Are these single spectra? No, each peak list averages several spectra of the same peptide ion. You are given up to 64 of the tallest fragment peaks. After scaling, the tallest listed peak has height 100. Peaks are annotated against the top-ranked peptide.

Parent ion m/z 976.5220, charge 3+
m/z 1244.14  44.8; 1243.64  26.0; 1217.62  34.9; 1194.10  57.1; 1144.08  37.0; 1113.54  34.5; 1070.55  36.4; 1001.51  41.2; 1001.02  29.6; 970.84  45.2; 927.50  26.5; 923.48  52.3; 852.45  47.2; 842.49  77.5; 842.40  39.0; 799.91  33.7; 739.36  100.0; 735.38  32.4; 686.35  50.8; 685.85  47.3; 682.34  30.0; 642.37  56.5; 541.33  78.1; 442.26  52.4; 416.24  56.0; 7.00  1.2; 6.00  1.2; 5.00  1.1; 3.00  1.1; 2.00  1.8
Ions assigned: 739.36 y7; 541.33 b5; 1194.10 y23++; 642.37 b6; 416.24 y4; 442.26 b4; 923.48 y9; 686.35 b13++ iso1; 685.85 b13++; 852.45 y8; 970.84 p-NH3+++; 1244.14 y24++ iso1; 1001.51 y19++ iso1; 1070.55 y10; 1217.62 y11; 735.38 b14++; 682.34 y6; 1001.02 y19++; 927.50 b9; 1243.64 y24++
Plausible peptides:
- VKDVVTGEVSDLQVAGLFFAIGHEPATK (very likely, 90%)
Mods: none | Formula: C133H211N33O41 | Calculated mass: 2926.5440 Da

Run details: The sample was sourced from Zea mays. Fragmented by CID.